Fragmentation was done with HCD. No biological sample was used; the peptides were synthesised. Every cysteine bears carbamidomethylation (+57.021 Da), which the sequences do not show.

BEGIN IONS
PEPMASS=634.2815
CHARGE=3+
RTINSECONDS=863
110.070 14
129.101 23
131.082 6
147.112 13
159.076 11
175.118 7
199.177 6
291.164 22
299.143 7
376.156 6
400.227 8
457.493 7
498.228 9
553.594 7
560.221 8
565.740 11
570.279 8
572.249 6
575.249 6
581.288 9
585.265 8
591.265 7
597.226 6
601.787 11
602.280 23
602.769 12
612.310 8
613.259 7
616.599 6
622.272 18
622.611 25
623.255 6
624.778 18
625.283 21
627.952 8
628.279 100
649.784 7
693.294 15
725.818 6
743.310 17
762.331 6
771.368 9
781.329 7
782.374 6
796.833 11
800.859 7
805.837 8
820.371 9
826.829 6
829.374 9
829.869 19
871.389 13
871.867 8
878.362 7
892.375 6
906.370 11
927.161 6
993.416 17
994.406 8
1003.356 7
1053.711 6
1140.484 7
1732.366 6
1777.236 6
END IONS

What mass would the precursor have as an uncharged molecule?
Applying (m/z − 1.00728) × 3 yields 1899.823 Da.

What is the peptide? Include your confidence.
ENGSKSPAHSYSSYDSGK
Match confidence: 0.99

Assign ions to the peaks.
| m/z | ion |
|---|---|
| 147.112 | y1 |
| 291.164 | y3 |
| 743.310 | y7 |
| 906.370 | y8 |
| 993.416 | y9 |
| 565.740 | y10(2+) |
| 649.784 | y12(2+) |
| 693.294 | y13(2+) |
| 800.859 | y15(2+) |
| 829.374 | y16(2+) |
| 591.265 | y17(3+) |
| 771.368 | b8 |
| 498.228 | b10(2+) |
| 805.837 | b15(2+) |
| 129.101 | y1-18 |
| 820.371 | y16-18(2+) |
| 585.265 | b6-18 |
| 1140.484 | b11-18 |
| 796.833 | b15-18(2+) |
| 628.279 | precursor-18(3+) |
| 110.070 | immonium H |